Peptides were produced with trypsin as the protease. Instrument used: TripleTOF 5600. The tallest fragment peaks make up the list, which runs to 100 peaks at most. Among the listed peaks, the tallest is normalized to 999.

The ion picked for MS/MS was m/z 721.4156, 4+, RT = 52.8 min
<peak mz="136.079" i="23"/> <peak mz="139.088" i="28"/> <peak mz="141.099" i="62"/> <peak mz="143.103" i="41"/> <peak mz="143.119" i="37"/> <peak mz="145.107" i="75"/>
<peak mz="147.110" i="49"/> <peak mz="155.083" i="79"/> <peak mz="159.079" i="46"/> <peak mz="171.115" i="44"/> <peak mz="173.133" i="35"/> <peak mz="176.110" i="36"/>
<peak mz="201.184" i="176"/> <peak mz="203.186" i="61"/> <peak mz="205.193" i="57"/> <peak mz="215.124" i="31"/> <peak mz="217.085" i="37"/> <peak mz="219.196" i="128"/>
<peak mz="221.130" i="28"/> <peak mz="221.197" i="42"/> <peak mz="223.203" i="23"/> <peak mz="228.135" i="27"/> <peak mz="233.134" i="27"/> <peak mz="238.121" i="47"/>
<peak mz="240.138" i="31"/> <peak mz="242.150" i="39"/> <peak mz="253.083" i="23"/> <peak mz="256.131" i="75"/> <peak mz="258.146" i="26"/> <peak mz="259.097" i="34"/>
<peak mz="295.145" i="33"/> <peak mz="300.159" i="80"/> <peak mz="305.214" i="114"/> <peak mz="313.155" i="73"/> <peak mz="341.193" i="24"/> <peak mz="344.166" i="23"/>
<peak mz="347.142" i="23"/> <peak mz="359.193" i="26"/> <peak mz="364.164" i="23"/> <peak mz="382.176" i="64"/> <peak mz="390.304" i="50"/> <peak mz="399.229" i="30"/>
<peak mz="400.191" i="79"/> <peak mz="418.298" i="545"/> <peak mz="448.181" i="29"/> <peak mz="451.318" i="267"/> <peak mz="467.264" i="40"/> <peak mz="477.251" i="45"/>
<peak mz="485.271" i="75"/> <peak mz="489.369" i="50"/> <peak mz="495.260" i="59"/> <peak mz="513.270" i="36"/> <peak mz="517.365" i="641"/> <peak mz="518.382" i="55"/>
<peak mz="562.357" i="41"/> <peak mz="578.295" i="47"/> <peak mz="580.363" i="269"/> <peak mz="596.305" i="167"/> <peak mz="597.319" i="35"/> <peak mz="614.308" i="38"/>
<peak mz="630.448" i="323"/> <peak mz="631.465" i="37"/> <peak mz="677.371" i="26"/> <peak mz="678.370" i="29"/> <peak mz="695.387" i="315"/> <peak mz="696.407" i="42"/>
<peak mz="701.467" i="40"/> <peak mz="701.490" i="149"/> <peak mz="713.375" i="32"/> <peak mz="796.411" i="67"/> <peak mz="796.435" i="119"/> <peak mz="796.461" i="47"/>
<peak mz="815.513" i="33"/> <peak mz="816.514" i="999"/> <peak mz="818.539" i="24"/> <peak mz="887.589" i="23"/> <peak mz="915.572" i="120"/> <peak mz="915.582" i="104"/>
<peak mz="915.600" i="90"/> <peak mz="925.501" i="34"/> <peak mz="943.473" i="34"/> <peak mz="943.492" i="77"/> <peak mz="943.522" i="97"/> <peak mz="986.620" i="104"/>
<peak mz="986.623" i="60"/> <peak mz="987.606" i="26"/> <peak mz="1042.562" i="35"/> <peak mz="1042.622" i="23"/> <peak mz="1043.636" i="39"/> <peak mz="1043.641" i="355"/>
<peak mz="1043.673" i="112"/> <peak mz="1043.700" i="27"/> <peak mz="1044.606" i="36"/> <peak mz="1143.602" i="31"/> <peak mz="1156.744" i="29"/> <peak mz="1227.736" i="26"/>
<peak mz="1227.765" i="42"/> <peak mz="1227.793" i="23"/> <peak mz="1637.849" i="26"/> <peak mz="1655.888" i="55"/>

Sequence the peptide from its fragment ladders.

Precursor m/z 721.4156 at 4+ works out to 2881.633 Da neutral mass.

y series (read from the C-terminus; start 19.018, water plus a proton):
y1 451.318: +432.300 = K(+304.21)
y2 580.363: +129.045 = E
y3 695.387: +115.024 = possibly D
y4 796.435: +101.048 = T
y5 943.492: +147.057 = F
y6 1042.562: +99.070 = V
y ion 1655.888: +613.326 = a stretch that the mass alone does not identify
Taking the last y ion from MH+ leaves 1226.75 = a stretch that the mass alone does not identify

b series, N-terminal residue first, counted from a proton (1.007):
b1 418.298: +417.291 = L/I with the terminal +304.21
b2 517.365: +99.067 = V
b3 630.448: +113.083 = L/I
b4 701.490: +71.042 = A
b5 816.514: +115.024 = D
b6 915.582: +99.068 = V
b7 986.620: +71.038 = A
b8 1043.641: +57.021 = G
b10 1227.765: +184.124 = maybe A + L/I; order not shown

Together the steps give [iTRAQ8plex]-LVLADVAG[184.124 Da][613.326 Da]VFT[115.024 Da]EK[iTRAQ8plex], with each open stretch written as its mass. Each L may be isoleucine.

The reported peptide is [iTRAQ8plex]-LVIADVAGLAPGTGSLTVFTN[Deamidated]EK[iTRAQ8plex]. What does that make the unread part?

184.124 Da is LA, whose residues add up to 184.121.
613.326 Da is PGTGSLT, whose residues add up to 613.307.
115.024 Da is N[Deamidated], whose residues add up to 115.027.
Peptide mass: 2881.626 Da (calculated).

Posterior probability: 0.99
Fragment assignments: int. VA-CO = 143.119; int. PG = 155.083; int. VA = 171.115; int. VAG = 228.135; int. PGT-H2O = 238.121; int. AGL = 242.150; int. PGT = 256.131; int. GSL = 258.146; whole tag = 305.214; int. TGSL = 359.193; a1 = 390.304; b1 = 418.298; y1 = 451.318; a2 = 489.369; y6-NH3++ = 513.270; b2 = 517.365; y2-H2O = 562.357; y2 = 580.363; b3 = 630.448; y3-H2O = 677.371; y3-NH3 = 678.370; y3 = 695.387; b4 = 701.490; y4 = 796.435; b5 = 816.514; a6 = 887.589; b6 = 915.582; y5-H2O = 925.501; y5 = 943.492; b7 = 986.620; y6 = 1042.562; b8 = 1043.641; b10 = 1227.765; y13-H2O = 1637.849; y13 = 1655.888